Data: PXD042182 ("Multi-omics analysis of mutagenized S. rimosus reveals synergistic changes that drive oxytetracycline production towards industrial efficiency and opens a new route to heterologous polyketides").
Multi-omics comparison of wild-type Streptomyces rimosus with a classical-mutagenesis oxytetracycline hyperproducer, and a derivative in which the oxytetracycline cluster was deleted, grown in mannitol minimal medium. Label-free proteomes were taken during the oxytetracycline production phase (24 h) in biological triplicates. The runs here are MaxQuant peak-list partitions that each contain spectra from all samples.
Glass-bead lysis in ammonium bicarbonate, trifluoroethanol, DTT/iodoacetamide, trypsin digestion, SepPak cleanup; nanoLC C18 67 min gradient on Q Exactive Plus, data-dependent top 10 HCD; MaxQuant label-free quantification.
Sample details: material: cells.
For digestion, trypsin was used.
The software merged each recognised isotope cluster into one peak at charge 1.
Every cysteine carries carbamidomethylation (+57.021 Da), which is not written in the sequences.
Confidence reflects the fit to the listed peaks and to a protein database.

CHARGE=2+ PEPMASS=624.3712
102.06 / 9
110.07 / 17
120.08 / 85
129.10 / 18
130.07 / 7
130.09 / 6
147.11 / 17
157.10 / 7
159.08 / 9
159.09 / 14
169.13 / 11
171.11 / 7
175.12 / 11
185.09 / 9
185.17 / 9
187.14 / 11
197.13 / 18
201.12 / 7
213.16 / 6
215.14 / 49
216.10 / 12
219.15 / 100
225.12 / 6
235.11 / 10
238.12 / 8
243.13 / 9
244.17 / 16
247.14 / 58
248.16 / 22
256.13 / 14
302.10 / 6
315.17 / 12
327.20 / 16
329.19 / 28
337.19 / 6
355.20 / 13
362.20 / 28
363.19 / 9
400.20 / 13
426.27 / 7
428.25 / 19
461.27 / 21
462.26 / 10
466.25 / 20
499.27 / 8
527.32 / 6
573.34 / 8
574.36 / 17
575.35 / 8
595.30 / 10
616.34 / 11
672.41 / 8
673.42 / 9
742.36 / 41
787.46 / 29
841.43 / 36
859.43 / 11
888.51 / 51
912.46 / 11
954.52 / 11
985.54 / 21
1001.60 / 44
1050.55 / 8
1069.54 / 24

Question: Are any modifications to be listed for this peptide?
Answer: The answer is no.

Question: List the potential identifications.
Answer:
- FVITNVIVSQK 0.99

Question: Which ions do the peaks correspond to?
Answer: 120.08 immonium F; 129.10 y_1-H2O; 130.09 y_1-NH3; 147.11 y_1; 185.17 int VI-CO; 187.14 int IT-CO; 197.13 int IT-H2O; 213.16 int VI; 215.14 int IT; 216.10 int TN; 219.15 a_2; 247.14 b_2; 315.17 int TNV; 327.20 int NVI; 362.20 y_3; 426.27 int NVIV; 428.25 int VITN; 461.27 b_4; 574.36 y_5; 673.42 y_6; 787.46 b_7; 888.51 y_8; 1001.60 y_9